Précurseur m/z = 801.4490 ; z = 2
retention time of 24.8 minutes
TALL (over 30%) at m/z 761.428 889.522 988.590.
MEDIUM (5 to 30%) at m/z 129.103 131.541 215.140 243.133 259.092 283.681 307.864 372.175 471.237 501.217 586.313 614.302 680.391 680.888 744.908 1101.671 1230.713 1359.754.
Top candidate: LEEELVKPIYNVR
Reliability: 99%
Could also be: -
PTMs: none
Chemical formula: C73H120N18O22
Monoisotopic mass: 1600.8825 Da
Precursor error: +0.6 ppm
Matched intensity: 83%
Bonds covered: 7 of 12
Protein match: CO-methylating acetyl-CoA synthase (cdhC, A0A4P9CC37)
Position in protein: 462-474
Taxon: Eubacterium maltosivorans
Marked peaks:
215.140 a2
243.133 b2
259.092 internal-EE
372.175 b3
501.217 b4
614.302 b5
744.908 y12^2+
761.428 y6
889.522 y7
988.590 y8
1101.671 y9
1230.713 y10
1359.754 y11

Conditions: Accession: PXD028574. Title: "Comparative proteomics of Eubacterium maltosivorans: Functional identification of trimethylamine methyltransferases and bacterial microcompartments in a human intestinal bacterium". This one is from Eubacterium maltosivorans. Recorded for this sample: material: cells; medium: basal medium with 2.5 g/L peptone and 2.5 g/L yeast extract; treatment: betaine; dose: 20 mM; time: late exponential phase. Peptides were generated by digestion with trypsin. The mass spectrometer used was Orbitrap Exploris 480, with HCD as the fragmentation method.